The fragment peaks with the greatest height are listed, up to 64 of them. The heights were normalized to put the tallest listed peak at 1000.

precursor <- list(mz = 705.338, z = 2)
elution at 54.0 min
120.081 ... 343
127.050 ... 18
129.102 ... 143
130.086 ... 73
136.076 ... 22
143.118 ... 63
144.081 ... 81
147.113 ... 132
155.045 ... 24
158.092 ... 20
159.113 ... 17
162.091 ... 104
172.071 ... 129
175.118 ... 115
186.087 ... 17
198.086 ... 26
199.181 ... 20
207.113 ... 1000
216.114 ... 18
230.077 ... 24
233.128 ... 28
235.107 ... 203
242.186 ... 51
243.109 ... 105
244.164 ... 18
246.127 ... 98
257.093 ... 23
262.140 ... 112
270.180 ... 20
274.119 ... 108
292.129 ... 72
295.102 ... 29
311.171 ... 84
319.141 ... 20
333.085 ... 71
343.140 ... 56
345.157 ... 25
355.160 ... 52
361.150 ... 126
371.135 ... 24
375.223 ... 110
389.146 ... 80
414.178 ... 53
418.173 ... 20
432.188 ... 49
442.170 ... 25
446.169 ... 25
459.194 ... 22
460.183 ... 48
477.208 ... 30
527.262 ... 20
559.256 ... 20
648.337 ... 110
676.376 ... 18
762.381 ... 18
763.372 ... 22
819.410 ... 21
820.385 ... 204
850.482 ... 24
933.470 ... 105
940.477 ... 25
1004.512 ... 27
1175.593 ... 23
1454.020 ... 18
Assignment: SFGNALGN(+0.98)C(+57.02)ILDK (high)
Modified residues: deamidation on N8 and carbamidomethylation on C9
Calculated mass: 1408.6657 Da
Intensity explained: 69%
Cleavages seen: 10 of 12
Taxon: Homo sapiens
Observed mass: 1408.661 Da
Residues whose order the peaks leave open: S1-F2, C9-I10
Peak annotations: 120.081 immonium F, 129.102 y1-H2O, 130.086 y1-NH3, 147.113 y1, 158.092 int(NA-CO), 172.071 int(GN), 186.087 int(NA), 207.113 a2, 235.107 b2, 243.109 int(GNA), 262.140 y2, 274.119 b3-H2O, 292.129 b3, 319.141 int(FGN), 333.085 int(GN(+0.98)C(+57.02)), 375.223 y3, 389.146 b4-NH3, 446.169 int(LGN(+0.98)C(+57.02)), 459.194 b5-H2O, 460.183 b5-NH3, 477.208 b5, 648.337 y5, 763.372 y6, 820.385 y7, 933.470 y8, 1004.512 y9

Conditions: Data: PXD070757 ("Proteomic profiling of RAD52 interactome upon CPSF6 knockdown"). Sample source (organism): Homo sapiens. Recorded for this sample: strain: HEK293T; material: cells; treatment: RAD52-FLAG bait; extract: anti-FLAG immunoprecipitation. Peptides were generated by digestion with trypsin. How were the spectra acquired? On Q Exactive, using HCD.